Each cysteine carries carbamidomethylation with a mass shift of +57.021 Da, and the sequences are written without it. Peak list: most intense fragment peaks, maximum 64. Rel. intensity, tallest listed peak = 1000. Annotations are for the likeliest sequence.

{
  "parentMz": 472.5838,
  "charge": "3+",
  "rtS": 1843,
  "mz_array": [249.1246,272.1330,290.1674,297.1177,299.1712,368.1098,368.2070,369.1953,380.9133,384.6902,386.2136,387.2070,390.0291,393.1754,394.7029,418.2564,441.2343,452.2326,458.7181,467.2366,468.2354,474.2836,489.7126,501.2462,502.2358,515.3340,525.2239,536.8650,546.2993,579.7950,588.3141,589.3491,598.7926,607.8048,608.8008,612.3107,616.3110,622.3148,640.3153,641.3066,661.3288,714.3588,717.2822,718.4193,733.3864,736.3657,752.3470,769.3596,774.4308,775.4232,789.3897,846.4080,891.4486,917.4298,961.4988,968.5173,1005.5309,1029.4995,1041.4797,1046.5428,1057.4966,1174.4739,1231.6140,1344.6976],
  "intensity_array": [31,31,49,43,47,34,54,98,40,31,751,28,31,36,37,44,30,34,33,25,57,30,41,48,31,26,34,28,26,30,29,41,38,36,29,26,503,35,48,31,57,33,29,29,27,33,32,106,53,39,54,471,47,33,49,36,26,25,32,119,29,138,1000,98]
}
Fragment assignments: {"y2-NH3": 272.13, "internal LGQ": 299.17, "y6-H2O^2": 384.69, "y3": 386.21, "y7-NH3^2": 458.72, "internal LFER": 546.30, "b11-H2O^2": 612.31, "y10^2": 616.31, "y5-NH3": 640.32, "y6-NH3": 769.36, "y8-NH3": 1029.50, "y8": 1046.54, "y10": 1231.61, "y11": 1344.70}
First choice: ALGQLFERDPNR (99%)
PTMs: none
Elemental formula: C61H98N20O19
Monoisotopic mass: 1414.7317 Da
Bonds covered: 4 of 11
Measured neutral mass: 1414.730 Da

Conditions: Organism(s): Caulobacter vibrioides NA1000. Sample conditions: strain: NA1000; material: whole cells. Protease used: trypsin. The instrument used was timsTOF Pro.